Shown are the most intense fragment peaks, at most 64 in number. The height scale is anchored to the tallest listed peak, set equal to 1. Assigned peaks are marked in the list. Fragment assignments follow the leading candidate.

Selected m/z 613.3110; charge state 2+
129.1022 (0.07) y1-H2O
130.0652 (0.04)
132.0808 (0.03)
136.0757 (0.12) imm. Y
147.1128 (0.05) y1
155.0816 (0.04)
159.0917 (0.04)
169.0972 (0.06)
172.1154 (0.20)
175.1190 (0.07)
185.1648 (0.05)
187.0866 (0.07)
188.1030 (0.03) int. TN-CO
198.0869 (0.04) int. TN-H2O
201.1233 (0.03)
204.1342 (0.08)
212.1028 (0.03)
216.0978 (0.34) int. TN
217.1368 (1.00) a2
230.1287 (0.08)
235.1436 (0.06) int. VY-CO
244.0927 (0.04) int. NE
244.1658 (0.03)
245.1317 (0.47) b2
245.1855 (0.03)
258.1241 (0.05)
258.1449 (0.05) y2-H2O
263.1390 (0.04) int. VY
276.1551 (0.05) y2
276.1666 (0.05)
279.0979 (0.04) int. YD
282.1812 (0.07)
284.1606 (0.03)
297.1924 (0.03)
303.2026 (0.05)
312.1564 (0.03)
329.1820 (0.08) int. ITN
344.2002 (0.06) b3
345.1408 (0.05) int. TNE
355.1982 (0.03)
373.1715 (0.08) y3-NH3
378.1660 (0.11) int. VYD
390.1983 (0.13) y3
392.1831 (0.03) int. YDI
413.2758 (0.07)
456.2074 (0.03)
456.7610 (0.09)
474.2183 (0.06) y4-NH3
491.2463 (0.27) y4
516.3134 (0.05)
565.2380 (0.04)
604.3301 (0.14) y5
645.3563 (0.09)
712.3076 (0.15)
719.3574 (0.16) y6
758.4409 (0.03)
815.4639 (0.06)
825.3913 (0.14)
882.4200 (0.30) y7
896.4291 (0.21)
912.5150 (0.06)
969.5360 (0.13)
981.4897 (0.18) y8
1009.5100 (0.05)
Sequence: MLVYDITNEK
Reliability: firm
Could also be: none in contention
Modifications: none
Chemical formula: C54H88N12O18S
Mass error: +1.2 ppm
Share of listed intensity explained: 62%
Observed mass: 1224.607 Da
Residues whose order the peaks leave open: M1-L2

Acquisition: Organism: Homo sapiens. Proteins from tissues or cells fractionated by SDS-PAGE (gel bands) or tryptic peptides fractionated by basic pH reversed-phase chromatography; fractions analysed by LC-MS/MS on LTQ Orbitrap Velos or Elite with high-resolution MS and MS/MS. Sample conditions: clinical group: histologically normal; time: adult; material: monocytes; extract: basic reversed-phase peptide fractionation; method: basic reversed-phase fractionation, LTQ Orbitrap Elite; fraction: 13. Ions fragmented via HCD.